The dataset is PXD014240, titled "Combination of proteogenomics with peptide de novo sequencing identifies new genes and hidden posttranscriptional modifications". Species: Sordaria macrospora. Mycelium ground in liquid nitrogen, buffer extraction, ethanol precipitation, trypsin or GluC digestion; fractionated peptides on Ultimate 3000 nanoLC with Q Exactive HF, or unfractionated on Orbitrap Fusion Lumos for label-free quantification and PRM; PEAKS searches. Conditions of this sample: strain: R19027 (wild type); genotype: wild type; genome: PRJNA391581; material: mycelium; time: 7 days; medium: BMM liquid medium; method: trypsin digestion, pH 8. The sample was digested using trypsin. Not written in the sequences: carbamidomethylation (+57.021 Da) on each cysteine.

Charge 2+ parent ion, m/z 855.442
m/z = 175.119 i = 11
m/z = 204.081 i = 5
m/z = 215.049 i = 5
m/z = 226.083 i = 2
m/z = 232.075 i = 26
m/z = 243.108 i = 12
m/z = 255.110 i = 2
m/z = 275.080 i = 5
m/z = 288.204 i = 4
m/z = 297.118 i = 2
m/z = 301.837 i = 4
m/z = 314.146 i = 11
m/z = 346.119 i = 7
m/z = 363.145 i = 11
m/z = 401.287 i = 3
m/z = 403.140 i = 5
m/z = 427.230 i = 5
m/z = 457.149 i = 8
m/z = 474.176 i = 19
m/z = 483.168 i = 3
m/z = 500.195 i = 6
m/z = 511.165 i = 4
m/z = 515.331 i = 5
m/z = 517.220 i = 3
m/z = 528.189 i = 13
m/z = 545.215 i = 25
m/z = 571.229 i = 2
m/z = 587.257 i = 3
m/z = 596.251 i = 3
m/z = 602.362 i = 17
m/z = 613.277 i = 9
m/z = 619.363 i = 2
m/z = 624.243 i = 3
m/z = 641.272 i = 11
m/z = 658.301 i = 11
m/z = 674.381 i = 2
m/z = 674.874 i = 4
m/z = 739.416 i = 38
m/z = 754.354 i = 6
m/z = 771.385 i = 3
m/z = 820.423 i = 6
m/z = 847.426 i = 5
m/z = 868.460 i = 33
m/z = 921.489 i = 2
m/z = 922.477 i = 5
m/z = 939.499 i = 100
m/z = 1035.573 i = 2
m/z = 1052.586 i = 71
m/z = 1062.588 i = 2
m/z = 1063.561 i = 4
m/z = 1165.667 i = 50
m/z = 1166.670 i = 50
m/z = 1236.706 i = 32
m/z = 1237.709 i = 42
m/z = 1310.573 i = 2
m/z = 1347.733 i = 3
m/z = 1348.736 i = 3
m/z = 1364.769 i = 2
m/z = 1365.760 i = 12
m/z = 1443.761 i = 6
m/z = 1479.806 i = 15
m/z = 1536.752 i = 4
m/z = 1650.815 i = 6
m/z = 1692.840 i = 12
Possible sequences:
  ACNQALIAEHSNILR [secure]
Share of listed intensity explained: 82%
Cleavages seen: 13 of 14
Taxon: Sordaria macrospora
Observed mass: 1708.869 Da
Peak labels: {"175.119": "y1", "288.204": "y2", "401.287": "y3", "515.331": "y4", "602.362": "y5", "739.416": "y6", "868.460": "y7", "939.499": "y8", "1052.586": "y9", "1165.667": "y10", "1236.706": "y11", "1364.769": "y12", "232.075": "b2", "346.119": "b3", "474.176": "b4", "545.215": "b5", "658.301": "b6", "771.385": "b7", "921.489": "y8-H2O", "922.477": "y8-NH3", "1347.733": "y12-NH3", "674.381": "y12-NH3++", "457.149": "b4-NH3", "528.189": "b5-NH3", "641.272": "b6-NH3", "754.354": "b7-NH3", "204.081": "a2", "517.220": "a5", "243.108": "int. NQ", "275.080": "int. CN", "314.146": "int. NQA", "403.140": "int. CNQ", "427.230": "int. NQAL", "1166.670": "y10 isotope", "1237.709": "y11 isotope", "1348.736": "y12-NH3 isotope"}